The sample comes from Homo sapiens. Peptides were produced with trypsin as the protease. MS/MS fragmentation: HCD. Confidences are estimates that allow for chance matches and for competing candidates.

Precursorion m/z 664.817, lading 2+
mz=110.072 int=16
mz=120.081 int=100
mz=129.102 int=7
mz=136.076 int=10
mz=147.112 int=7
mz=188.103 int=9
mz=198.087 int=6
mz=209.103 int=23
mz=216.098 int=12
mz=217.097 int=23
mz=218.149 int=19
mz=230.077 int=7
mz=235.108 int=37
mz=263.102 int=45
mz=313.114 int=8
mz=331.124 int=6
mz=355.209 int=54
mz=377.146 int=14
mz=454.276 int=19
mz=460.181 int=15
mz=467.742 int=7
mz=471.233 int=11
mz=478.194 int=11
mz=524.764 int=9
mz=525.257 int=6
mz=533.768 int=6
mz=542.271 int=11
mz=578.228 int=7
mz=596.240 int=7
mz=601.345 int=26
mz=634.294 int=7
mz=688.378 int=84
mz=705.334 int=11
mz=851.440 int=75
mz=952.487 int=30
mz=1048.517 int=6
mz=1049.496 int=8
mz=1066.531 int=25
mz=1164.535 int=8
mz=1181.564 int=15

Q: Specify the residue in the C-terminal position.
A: Lysine (K).

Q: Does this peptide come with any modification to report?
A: Modifications to report: none.

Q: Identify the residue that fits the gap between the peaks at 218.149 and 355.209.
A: Delta = 137.060; match: histidine (H) (residue mass 137.059).

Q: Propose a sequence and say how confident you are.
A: FDNTYSFVHAK 0.99

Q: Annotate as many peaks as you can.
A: {"imm(H)": 110.072, "imm(F)": 120.081, "y1-H2O": 129.102, "imm(Y)": 136.076, "y1": 147.112, "internal-NT-CO": 188.103, "internal-NT-H2O": 198.087, "internal-HA": 209.103, "internal-NT": 216.098, "y2": 218.149, "internal-DN": 230.077, "a2": 235.108, "b2": 263.102, "internal-DNT-H2O": 313.114, "internal-DNT": 331.124, "y3": 355.209, "b3": 377.146, "y4": 454.276, "b4-H2O": 460.181, "y8-H2O²⁺": 467.742, "internal-SFVH": 471.233, "b4": 478.194, "y9-H2O²⁺": 524.764, "y9-NH3²⁺": 525.257, "y9²⁺": 533.768, "y5": 601.345, "y6": 688.378, "y7": 851.440, "y8": 952.487, "y9-H2O": 1048.517, "y9-NH3": 1049.496, "y9": 1066.531, "y10-NH3": 1164.535, "y10": 1181.564}